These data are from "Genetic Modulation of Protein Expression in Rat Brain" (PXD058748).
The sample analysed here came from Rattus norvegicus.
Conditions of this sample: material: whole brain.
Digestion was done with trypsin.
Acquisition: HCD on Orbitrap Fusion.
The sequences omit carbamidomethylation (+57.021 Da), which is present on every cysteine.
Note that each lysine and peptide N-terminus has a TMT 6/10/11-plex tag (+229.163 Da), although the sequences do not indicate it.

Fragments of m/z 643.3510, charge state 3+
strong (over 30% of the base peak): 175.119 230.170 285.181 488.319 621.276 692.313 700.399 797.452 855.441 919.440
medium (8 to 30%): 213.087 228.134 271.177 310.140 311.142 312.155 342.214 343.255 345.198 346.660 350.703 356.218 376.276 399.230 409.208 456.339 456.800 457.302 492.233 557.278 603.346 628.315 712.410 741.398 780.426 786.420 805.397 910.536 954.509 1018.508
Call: DM(ox)EALNVLPPDVLTR
Assignment confidence: 0.99
Modifications: oxidation on M2 | Elemental formula: C81[13C]4H143N20[15N]O27S | Calculated monoisotopic mass: 1927.0288 Da | Precursor mass error: +1.3 ppm | Explained intensity: 76% | Backbone bonds with an ion: 12 of 14 | Observed mass: 1927.031 Da | Residues the ladder does not order: V12-T14
Fragment ions:
| m/z | ion |
|---|---|
| 175.119 | y1 +R |
| 488.319 | y4 +VLT |
| 603.346 | y5 +D |
| 700.399 | y6 +P |
| 350.703 | y6 2+ |
| 797.452 | y7 +P |
| 399.230 | y7 2+ |
| 910.536 | y8 +L |
| 345.198 | b1 +D |
| 492.233 | b2 +M(ox) |
| 621.276 | b3 +E |
| 692.313 | b4 +A |
| 805.397 | b5 +L |
| 919.440 | b6 +N |
| 1018.508 | b7 +V |
| 780.426 | y7-NH3 |
| 557.278 | b3-CH4SO |
| 628.315 | b4-CH4SO |
| 741.398 | b5-CH4SO |
| 855.441 | b6-CH4SO |
| 954.509 | b7-CH4SO |
| 213.087 | PD internal |
| 228.134 | LN internal |
| 310.140 | PPD internal |
| 312.155 | PDV internal |
| 409.208 | PPDV internal |
| 230.170 | cleaved tag |